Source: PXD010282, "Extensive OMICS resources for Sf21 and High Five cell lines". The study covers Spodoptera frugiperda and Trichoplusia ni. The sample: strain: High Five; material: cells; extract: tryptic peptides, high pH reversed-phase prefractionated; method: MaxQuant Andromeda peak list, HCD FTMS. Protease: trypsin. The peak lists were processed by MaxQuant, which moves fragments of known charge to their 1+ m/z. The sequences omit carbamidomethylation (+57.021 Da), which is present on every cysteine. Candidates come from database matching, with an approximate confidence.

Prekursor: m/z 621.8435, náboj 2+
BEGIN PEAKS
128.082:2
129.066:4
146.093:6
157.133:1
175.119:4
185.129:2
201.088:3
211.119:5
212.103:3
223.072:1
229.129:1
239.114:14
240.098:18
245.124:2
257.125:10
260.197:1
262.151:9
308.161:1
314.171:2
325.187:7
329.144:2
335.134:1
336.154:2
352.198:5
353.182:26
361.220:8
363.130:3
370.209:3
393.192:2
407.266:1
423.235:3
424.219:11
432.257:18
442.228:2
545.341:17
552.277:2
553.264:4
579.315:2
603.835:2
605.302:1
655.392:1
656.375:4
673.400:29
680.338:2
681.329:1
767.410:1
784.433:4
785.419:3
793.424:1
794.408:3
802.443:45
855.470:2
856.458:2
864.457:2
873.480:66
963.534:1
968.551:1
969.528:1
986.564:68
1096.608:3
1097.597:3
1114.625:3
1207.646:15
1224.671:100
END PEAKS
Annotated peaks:
int(LA-CO) 157.133
y1 175.119
int(LA) 185.129
int(AE) 201.088
a2 229.129
b2-H2O 239.114
b2-NH3 240.098
y2-NH3 245.124
b2 257.125
y2 262.151
int(LAE) 314.171
int(AEQ) 329.144
b3-H2O 352.198
b3-NH3 353.182
y3 361.220
b3 370.209
b4-H2O 423.235
b4-NH3 424.219
y4 432.257
int(QLAE) 442.228
y5 545.341
b5-H2O 552.277
b5-NH3 553.264
y6-H2O 655.392
y6-NH3 656.375
y6 673.400
b6-H2O 680.338
y7-H2O 784.433
y7-NH3 785.419
b7-H2O 793.424
b7-NH3 794.408
y7 802.443
y8-H2O 855.470
y8-NH3 856.458
b8-H2O 864.457
y8 873.480
b9-H2O 963.534
y9-H2O 968.551
y9 986.564
y10-H2O 1096.608
y10-NH3 1097.597
y10 1114.625
Likeliest peptide: QQLAEQLAVSR
Confidence: confident, 99%
Calculated mass: 1241.6728 Da
Precursor mass error: -0.3 ppm
Intensity explained: 71%
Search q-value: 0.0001
Protein match: U3 small nucleolar RNA-associated protein 14 homolog B (LOC113507675, A0A7E5WZR5)
Protein positions: 285-295
Protein's organism: Trichoplusia ni
Order taken from the database: none